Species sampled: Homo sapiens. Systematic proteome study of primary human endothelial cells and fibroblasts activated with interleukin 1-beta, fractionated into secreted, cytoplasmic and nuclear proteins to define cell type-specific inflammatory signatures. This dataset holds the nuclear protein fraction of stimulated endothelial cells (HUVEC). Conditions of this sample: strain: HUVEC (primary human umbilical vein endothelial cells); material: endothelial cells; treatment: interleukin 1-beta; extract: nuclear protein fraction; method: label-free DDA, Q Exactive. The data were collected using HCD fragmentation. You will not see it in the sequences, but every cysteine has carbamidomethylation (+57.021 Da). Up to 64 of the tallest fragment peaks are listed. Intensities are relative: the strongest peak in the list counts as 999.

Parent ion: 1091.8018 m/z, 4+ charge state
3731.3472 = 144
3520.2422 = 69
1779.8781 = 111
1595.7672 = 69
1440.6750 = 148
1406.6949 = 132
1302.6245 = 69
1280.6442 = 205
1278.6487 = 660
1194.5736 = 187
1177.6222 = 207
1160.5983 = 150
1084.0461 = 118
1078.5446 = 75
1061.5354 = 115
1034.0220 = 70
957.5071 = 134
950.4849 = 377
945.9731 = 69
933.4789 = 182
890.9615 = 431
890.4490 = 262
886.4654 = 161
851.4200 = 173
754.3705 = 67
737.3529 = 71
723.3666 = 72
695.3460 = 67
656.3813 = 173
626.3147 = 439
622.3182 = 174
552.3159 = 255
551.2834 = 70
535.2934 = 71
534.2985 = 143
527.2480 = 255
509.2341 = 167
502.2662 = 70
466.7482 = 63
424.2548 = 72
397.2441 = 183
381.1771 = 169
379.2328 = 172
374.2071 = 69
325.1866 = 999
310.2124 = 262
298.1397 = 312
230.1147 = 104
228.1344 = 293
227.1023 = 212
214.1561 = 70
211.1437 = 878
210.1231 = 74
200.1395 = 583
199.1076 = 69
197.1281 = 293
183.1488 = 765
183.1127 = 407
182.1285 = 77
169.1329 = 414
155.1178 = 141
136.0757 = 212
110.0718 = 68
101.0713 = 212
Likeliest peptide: QVPVQPEATQVPLVSSTSEGYTASQPLYQPSHATEQRPQK, 0.90
PTMs: none; From protein: Caprin-1 (CAPRIN1, Q14444); Location: 422-461; Neutral mass: 4363.178 Da
Peak identities:
101.07 → a1
110.07 → immonium H
136.08 → immonium Y
169.13 → internal VP-28
183.15 → internal PL-28
197.13 → internal VP
199.11 → internal PE-28
200.14 → a2
210.12 → b2-18
211.14 → internal PL
227.10 → internal PE
228.13 → b2
230.11 → internal TQ
298.14 → internal PEA
310.21 → internal VPL
325.19 → b3
374.21 → internal PLY
397.24 → internal PLVS
424.25 → b4
502.27 → internal QPLY
527.25 → internal PEATQ
534.30 → b5-18
535.29 → b5-17
551.28 → internal PVQPE
552.32 → b5
622.32 → internal PVQPEA
626.31 → internal PEATQV
656.38 → y5
695.35 → y12-17^2
886.47 → y7
890.45 → y15^2
933.48 → b9-17
945.97 → y16-17^2
950.48 → b9
957.51 → y8
1061.54 → b10-17
1078.54 → b10
1084.05 → y19^2
1160.60 → b11-17
1177.62 → b11
1278.65 → y11
1406.69 → y12